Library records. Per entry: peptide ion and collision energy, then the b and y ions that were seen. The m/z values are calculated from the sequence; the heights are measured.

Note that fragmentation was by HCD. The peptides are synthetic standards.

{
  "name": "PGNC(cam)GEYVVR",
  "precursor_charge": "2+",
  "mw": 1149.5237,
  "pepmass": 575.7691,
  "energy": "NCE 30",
  "ms2": [[155.081, 260, "b2"], [175.119, 220, "y1"], [269.124, 270, "b3"], [274.187, 120, "y2"], [373.256, 110, "y3"], [429.155, 90, "b4"], [441.711, 50, "y7(2+)"], [498.732, 40, "y8(2+)"], [536.319, 250, "y4"], [615.219, 70, "b6"], [665.362, 100, "y5"], [722.383, 549, "y6"], [778.282, 50, "b7"], [877.351, 60, "b8"], [882.414, 400, "y7"], [976.419, 50, "b9"], [996.457, 360, "y8"], [1053.478, 999, "y9"]]
}

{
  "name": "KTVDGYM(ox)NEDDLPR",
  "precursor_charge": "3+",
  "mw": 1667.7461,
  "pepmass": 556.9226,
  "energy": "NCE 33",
  "ms2": [[136.589, 20, "y2(2+)"], [175.119, 170, "y1"], [230.150, 60, "b2"], [272.172, 679, "y2"], [329.218, 90, "b3"], [332.669, 20, "b6(2+)"], [385.256, 649, "y3"], [406.186, 80, "b7(2+)"], [444.245, 160, "b4"], [463.208, 40, "b8(2+)"], [500.283, 569, "y4"], [501.267, 290, "b5"], [503.219, 30, "y8(2+)"], [527.729, 40, "b9(2+)"], [615.310, 999, "y5"], [664.330, 769, "b6"], [744.352, 210, "y6"], [811.365, 140, "b7"], [858.395, 350, "y7"], [925.408, 100, "b8"], [1005.431, 20, "y8"], [1284.505, 20, "b11"]]
}

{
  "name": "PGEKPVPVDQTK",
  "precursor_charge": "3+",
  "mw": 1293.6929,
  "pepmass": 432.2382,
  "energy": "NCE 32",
  "ms2": [[147.113, 90, "y1"], [155.081, 110, "b2"], [246.127, 10, "y4(2+)"], [248.160, 110, "y2"], [255.140, 180, "b5(2+)"], [284.124, 290, "b3"], [304.674, 130, "b6(2+)"], [344.187, 519, "y6(2+)"], [353.200, 50, "b7(2+)"], [376.219, 110, "y3"], [412.219, 370, "b4"], [460.248, 20, "b9(2+)"], [491.246, 410, "y4"], [506.295, 20, "y9(2+)"], [509.272, 90, "b5"], [590.314, 350, "y5"], [599.327, 50, "y11(2+)"], [608.340, 180, "b6"], [687.367, 999, "y6"], [786.436, 20, "y7"], [883.488, 120, "y8"]]
}